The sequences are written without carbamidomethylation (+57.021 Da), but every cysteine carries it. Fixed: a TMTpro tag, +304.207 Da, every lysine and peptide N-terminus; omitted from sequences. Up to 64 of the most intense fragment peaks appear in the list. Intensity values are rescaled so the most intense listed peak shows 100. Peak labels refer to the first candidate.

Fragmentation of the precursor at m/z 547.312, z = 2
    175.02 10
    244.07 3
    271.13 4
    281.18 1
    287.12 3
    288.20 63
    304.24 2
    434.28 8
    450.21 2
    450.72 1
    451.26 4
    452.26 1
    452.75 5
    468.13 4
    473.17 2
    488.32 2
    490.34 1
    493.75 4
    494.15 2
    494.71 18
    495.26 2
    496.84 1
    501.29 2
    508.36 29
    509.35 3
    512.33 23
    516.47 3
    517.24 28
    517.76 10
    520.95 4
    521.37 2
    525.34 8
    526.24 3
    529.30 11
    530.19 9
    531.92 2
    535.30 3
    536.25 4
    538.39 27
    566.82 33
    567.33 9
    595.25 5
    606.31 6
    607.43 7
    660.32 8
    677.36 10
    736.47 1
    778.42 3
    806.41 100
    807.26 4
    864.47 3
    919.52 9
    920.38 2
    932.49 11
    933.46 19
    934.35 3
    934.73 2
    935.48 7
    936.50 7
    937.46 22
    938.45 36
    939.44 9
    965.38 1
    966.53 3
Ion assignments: 806.41 [b5], 288.20 [y2], 517.24 [b2-H2O], 538.39 [precursor-H2O 2+], 175.02 [y1], 677.36 [b4], 919.52 [b6], 434.28 [b1], 660.32 [y6], 606.31 [b3], 807.26 [b5 isotope], 535.30 [b2], 778.42 [a5], 920.38 [b6 isotope]
Leading candidate: ETAAELR
Confidence: very likely
Modified residues: only the fixed ones
Theoretical neutral mass: 1092.6100 Da
Intensity explained: 44%
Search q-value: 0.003
From protein: 5-methyltetrahydropteroyltriglutamate--homocysteine methyltransferase (metE, A0ABY3WUU0)
Protein positions: 45-51
Protein's organism: Streptomyces formicae
Measured neutral mass: 1092.609 Da
Residues the ladder does not order: none

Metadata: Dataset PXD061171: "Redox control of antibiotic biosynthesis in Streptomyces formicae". The sample was obtained from Streptomyces formicae. Recorded for this sample: material: whole-cell biomass; medium: SFM agar; time: 5 days growth. Digestion of the proteins employed trypsin. How were the spectra acquired? On Orbitrap Eclipse, using CID. Fragments were measured at unit resolution, so match them within 0.5 m/z.